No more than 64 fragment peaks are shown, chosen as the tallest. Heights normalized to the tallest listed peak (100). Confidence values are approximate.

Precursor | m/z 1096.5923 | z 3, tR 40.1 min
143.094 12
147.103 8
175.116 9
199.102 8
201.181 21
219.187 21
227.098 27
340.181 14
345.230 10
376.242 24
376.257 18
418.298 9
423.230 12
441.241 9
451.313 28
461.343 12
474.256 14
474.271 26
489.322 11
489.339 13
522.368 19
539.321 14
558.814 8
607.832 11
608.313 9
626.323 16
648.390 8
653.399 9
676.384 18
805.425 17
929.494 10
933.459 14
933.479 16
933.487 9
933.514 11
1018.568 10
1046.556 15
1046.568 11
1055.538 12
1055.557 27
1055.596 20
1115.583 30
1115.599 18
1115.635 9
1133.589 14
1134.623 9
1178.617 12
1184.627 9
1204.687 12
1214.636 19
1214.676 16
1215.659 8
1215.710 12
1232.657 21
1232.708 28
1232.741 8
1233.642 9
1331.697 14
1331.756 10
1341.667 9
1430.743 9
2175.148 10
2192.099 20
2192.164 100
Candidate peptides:
- (itraq8)-AYHEQLSVPEITNAVFEPSSMMAK(itraq8) (confidence 0.99)
Modifications: an iTRAQ 8-plex tag on the N-terminus and an iTRAQ 8-plex tag on K24
Formula: C132[13C]14H231N35[15N]2O44S2
Calculated mass: 3286.6827 Da
Residues whose order the peaks leave open: P9-A14, F16-E17, P18-M21
Explained peaks: y1+ +K(itraq8) (451.31) | y2+ +A (522.37) | y3+ +M (653.40) | y7+ (1055.56) | y9+ +FE (1331.70) | y10+ +V (1430.74) | b1+ +(itraq8)-A (376.26) | b2+ +Y (539.32) | b3+ +H (676.38) | b4+ +E (805.43) | b5+ +Q (933.48) | b6+ +L (1046.56) | b7+ +S (1133.59) | b8+ +V (1232.66) | b14++ (929.49) | y20-NH3++ (1233.64) | b7-H2O+ (1115.58) | b8-H2O+ (1214.64) | b8-NH3+ (1215.66) | b8-H2O++ (607.83) | b8-NH3++ (608.31) | a3+ (648.39) | a6+ (1018.57) | int(PEIT) (441.24) | int(PEITNA) (626.32)

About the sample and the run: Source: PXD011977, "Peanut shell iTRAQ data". The sample was taken from Arachis hypogaea. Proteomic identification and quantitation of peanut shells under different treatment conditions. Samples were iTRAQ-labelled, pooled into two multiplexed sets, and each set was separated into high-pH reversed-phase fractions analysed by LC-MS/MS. The sample: run type: fraction series; material: shell; extract: high-pH reversed-phase peptide fraction; itraq channels: mixed treatment conditions. Protein cleavage by trypsin. Mass spectrometer used: TripleTOF 5600.